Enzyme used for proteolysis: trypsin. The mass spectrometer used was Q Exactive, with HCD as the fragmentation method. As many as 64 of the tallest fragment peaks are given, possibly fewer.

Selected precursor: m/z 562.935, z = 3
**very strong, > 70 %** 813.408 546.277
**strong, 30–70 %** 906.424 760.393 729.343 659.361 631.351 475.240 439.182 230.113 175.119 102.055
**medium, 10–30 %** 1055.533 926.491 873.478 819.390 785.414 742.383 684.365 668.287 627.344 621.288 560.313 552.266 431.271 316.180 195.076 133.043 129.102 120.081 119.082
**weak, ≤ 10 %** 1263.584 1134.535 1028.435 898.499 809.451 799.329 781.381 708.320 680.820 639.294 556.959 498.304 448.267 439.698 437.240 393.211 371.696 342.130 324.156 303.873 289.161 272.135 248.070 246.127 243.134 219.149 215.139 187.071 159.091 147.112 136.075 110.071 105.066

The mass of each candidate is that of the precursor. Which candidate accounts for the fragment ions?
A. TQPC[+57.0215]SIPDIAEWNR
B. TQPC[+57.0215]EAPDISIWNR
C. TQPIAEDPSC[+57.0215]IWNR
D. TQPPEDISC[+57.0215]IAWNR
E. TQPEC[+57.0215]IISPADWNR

Chosen: D (TQPPEDISC[+57.0215]IAWNR). Matched b and y ions stand at 6 for A, 6 for B, 6 for C, 14 for D and 6 for E.

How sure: 99%
Interpreted peaks:
immonium E	102.055
immonium C(cam)	133.043
immonium W	159.091
y1	175.119
b2	230.113
y2-NH3	272.135
y2	289.161
internal PPE	324.156
internal PED	342.130
internal PPED	439.182
y3	475.240
y4	546.277
internal PPEDI	552.266
internal PPEDIS	639.294
y5	659.361
b6	668.287
y11(2+)	680.820
y12(2+)	729.343
y6	819.390
y7	906.424
b9	1028.435
y9	1134.535
y10	1263.584